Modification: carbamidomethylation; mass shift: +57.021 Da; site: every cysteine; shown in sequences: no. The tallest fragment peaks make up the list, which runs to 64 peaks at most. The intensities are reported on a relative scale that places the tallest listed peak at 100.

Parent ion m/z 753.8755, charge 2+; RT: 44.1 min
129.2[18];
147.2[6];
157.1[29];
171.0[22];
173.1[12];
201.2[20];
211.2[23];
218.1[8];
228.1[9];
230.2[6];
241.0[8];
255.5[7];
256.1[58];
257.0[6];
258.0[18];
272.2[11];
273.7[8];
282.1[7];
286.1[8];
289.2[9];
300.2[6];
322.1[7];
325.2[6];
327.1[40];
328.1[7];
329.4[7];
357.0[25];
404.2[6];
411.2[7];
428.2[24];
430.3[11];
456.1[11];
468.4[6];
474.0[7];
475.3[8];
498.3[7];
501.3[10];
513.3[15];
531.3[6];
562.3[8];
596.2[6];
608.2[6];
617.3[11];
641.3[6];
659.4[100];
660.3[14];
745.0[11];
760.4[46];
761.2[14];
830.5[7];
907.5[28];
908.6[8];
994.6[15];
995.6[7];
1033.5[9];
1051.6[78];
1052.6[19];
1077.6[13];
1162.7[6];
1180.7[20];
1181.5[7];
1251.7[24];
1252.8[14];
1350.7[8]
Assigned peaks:
a2 or y1-H2O	129.2
y1	147.2
b2	157.1
y2-NH3	201.2
y2	218.1
a3	228.1
b3	256.1
y3-NH3	272.2
y3	289.2
b4	327.1
y4	404.2
a5	428.2
y5	475.3
b6	513.3
y6	562.3
y7	659.4
y7 iso1	660.3
p-H2O^2	745.0
y8	760.4
b9-H2O	830.5
y9	907.5
y9 iso1	908.6
y10	994.6
y10 iso1	995.6
y11-H2O	1033.5
y11	1051.6
y11 iso1	1052.6
y12-H2O	1162.7
y12	1180.7
y12 iso1	1181.5
y13	1251.7
y13 iso1	1252.8
y14	1350.7
Matches:
1) GVVAEGSFTPSADAAK, very strong, 99%
Molecular formula: C65H103N17O24; Share of listed intensity explained: 69%

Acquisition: Sample origin: Methylorubrum extorquens PA1. Cells lysed in 8 M urea by sonication, reduced with TCEP, alkylated with iodoacetamide, trypsin-digested, C18-desalted; nanoLC on a 50 cm EASY-Spray C18 column, Orbitrap Fusion DDA top-speed with HCD and ion-trap MS2. Sample details: strain: PA1; material: bacterial cells. Enzyme: trypsin. Recorded with HCD fragmentation (instrument: Orbitrap Fusion). The fragment scans are low resolution (about ±0.5 m/z).